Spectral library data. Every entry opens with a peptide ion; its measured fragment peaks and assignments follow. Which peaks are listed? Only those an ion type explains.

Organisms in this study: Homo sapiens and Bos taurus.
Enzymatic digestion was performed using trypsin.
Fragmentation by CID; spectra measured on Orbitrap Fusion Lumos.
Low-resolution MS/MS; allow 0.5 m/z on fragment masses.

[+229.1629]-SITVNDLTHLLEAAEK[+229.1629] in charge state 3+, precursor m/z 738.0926
376.19 844 y_1
377.25 145 y_1 isotope
487.20 153 y_2-H2O
505.25 637 y_2
506.23 152 y_2 isotope
570.70 173 y_8^2
576.23 940 y_3
577.26 208 y_3 isotope
605.77 788 b_9^2
647.28 837 y_4
648.26 387 y_4 isotope
662.72 943 b_10^2
677.27 166 y_10^2
719.30 679 b_11^2
759.30 138 y_5-NH3
776.31 763 y_5
777.27 285 y_5 isotope
783.31 859 b_12^2
819.28 934 b_13^2
854.31 516 b_14^2
859.35 401 b_6
872.35 180 y_6-NH3
889.37 999 y_6
890.36 410 y_6 isotope
919.33 385 b_15^2
1002.36 266 y_7
1003.40 139 y_7 isotope
1073.43 418 b_8
1074.44 264 b_8 isotope
Probability: 0.99